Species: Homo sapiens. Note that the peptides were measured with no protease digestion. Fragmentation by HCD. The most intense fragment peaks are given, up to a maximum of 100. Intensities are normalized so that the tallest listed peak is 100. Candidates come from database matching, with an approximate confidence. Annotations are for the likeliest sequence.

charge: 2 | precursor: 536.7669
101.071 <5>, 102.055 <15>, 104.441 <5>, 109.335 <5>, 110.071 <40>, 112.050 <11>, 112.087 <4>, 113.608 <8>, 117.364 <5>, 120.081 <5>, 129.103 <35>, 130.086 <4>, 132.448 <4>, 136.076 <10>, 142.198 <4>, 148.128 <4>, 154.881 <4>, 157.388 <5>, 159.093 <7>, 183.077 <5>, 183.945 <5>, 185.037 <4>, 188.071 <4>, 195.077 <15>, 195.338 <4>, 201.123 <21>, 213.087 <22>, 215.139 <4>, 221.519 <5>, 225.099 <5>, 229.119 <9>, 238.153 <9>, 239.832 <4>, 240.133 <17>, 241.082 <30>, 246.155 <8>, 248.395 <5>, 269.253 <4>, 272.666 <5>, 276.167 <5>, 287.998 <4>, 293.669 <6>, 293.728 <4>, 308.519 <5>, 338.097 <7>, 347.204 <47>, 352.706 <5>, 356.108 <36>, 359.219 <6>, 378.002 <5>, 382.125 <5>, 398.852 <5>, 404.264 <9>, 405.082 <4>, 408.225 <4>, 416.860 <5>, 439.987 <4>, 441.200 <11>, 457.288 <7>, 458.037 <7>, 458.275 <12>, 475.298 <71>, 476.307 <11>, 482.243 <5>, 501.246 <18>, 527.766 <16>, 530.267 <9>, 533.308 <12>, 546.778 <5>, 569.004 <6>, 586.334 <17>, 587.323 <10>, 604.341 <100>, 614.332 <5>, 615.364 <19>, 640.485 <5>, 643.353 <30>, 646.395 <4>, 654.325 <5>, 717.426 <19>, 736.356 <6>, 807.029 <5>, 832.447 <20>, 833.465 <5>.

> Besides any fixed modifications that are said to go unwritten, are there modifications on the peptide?
Yes, record cyclisation to pyroglutamate on the N-terminus.

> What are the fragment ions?
  246.155 y2
  347.204 y3
  475.298 y4
  238.153 y4(2+)
  604.341 y5
  717.426 y6
  359.219 y6(2+)
  832.447 y7
  241.082 b2
  356.108 b3
  457.288 y4-H2O
  458.275 y4-NH3
  586.334 y5-H2O
  293.669 y5-H2O(2+)
  338.097 b3-H2O
  213.087 a2
  527.766 p-H2O(2+)
  201.123 int(DL-CO)
  229.119 int(DL)
  101.071 immonium Q
  102.055 immonium E
  112.087 immonium R-NH3

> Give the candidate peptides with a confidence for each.
(-17.03)-QEDLEKTRA
Match confidence: 0.99
Also possible: none

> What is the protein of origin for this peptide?
Moesin (MSN, P26038), residues 453 to 461.